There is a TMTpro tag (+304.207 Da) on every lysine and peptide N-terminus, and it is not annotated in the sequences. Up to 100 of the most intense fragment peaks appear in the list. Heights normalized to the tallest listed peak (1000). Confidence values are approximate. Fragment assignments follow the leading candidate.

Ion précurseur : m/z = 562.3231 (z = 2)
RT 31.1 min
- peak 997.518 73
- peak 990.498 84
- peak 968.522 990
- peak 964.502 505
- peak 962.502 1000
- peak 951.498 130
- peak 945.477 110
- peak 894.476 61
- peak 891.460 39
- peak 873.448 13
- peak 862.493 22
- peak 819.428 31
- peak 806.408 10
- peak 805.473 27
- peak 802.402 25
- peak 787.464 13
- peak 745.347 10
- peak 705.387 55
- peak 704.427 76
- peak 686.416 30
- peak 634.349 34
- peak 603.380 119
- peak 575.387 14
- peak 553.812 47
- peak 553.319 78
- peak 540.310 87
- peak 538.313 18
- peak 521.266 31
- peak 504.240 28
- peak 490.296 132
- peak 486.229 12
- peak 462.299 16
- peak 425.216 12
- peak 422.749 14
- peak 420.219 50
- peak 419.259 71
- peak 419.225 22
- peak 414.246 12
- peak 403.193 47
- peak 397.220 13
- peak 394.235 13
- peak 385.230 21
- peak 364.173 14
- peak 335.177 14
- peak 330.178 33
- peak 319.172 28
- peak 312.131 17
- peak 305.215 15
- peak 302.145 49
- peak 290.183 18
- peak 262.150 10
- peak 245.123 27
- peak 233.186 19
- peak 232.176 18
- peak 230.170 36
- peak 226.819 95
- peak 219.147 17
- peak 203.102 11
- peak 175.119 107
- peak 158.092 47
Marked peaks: 175.119 [y1]; 262.150 [y2]; 319.172 [y3]; 420.219 [y4]; 521.266 [y5]; 634.349 [y6]; 705.387 [y7]; 419.259 [b1]; 490.296 [b2]; 603.380 [b3]; 704.427 [b4]; 805.473 [b5]; 862.493 [b6]; 158.092 [y1-NH3]; 245.123 [y2-NH3]; 302.145 [y3-NH3]; 403.193 [y4-NH3]; 504.240 [y5-NH3]; 686.416 [b4-H2O]; 787.464 [b5-H2O]; 462.299 [a2]; 575.387 [a3]; 553.319 [prec-H2O++]; 553.812 [prec-NH3++]; 305.215 [whole tag]
Best candidate: NAITTGSR
Probability: 0.99
Modified residues: only the fixed ones; Molecular formula: C40[13C]7H83N13[15N]2O16; Calculated monoisotopic mass: 1122.6318 Da; Error: -0.1 ppm; Explained intensity: 25%; Residues whose order the peaks leave open: none

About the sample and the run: Proteins were digested with trypsin. The mass spectrometer was Orbitrap Fusion Lumos.